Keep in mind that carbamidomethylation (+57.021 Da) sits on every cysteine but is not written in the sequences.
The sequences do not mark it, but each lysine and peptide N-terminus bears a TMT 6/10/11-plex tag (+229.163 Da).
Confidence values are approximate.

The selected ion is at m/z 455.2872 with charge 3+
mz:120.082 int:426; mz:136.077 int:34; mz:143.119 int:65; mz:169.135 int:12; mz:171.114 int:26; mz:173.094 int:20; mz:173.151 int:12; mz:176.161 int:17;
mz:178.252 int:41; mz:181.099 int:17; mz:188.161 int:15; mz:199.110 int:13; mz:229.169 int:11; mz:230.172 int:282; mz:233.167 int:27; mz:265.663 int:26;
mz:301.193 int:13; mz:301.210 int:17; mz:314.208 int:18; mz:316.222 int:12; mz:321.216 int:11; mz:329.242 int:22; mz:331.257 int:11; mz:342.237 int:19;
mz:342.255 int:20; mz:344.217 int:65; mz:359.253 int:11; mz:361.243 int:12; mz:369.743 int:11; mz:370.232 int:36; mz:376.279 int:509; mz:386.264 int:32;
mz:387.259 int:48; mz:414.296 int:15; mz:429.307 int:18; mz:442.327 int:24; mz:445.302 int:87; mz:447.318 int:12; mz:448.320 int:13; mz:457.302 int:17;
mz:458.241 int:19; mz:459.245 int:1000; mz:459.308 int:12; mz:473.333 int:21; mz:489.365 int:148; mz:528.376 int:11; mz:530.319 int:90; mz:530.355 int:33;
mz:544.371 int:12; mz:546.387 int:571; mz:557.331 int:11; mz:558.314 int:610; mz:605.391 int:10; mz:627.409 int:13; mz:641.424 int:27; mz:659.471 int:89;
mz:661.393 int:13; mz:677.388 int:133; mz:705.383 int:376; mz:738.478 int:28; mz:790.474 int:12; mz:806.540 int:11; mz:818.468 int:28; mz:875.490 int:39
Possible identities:
* NDVFLGLK (0.99)
Modifications: only the fixed ones; Elemental formula: C58[13C]8H108N12[15N]2O16; Calculated monoisotopic mass: 1362.8277 Da; Intensity explained: 83%; Bonds covered: 7 of 7; Organism: Desulfitobacterium hafniense; Neutral mass: 1362.840 Da
Labelled peaks: Imm-F = 120.082; int. LG-CO = 143.119; int. LG = 171.114; tag ion = 230.172; a_1 = 316.222; b_1 = 344.217; y_1-NH3 = 359.253; y_1 = 376.279; b_2 = 459.245; y_2 = 489.365; y_3-H2O = 528.376; a_3 = 530.319; y_3 = 546.387; b_3 = 558.314; y_4 = 659.471; a_4 = 677.388; b_4 = 705.383; a_5 = 790.474; y_5 = 806.540; b_5 = 818.468; b_6 = 875.490

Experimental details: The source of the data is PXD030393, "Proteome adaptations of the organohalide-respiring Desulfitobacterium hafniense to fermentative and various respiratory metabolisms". organism=Desulfitobacterium hafniense DCB-2. Sample details: strain: DCB-2; material: cells; extract: OFF-Gel peptide fraction; fraction: 07. Cleavage enzyme: trypsin. Instrument: Orbitrap Fusion Lumos, HCD.